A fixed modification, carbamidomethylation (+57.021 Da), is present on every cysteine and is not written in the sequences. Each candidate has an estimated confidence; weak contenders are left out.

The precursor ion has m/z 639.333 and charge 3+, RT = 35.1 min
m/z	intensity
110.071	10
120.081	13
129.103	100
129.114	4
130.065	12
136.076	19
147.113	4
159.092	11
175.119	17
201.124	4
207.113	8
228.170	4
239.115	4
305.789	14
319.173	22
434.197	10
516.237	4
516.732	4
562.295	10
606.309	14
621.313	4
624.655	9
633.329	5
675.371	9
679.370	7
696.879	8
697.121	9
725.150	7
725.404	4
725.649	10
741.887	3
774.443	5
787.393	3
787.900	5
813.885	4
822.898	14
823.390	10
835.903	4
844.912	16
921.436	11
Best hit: VKDLATVYVDVLKDSGR plus a potassium ion in place of a proton (+37.956 Da), site not determined (confidence 0.90)
Observed mass: 1914.977 Da
Ion assignments: 129.114 imm R, 136.076 imm Y, 175.119 y1, 228.170 b2, 319.173 y3, 434.197 y4, 562.295 y5, 606.309 y16(3+), 621.313 b11(2+), 633.329 p-H2O(3+), 675.371 y6, 741.887 b13(2+), 774.443 y7, 787.393 y14(2+), 787.900 y14(2+) 13C, 835.903 y15-H2O(2+), 844.912 y15(2+)

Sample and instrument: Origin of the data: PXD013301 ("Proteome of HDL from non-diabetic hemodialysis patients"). The sample analysed here came from Homo sapiens. Recorded for this sample: material: HDL from plasma; clinical group: healthy control (potential kidney donor). The digest was prepared with trypsin. Measured on Q Exactive.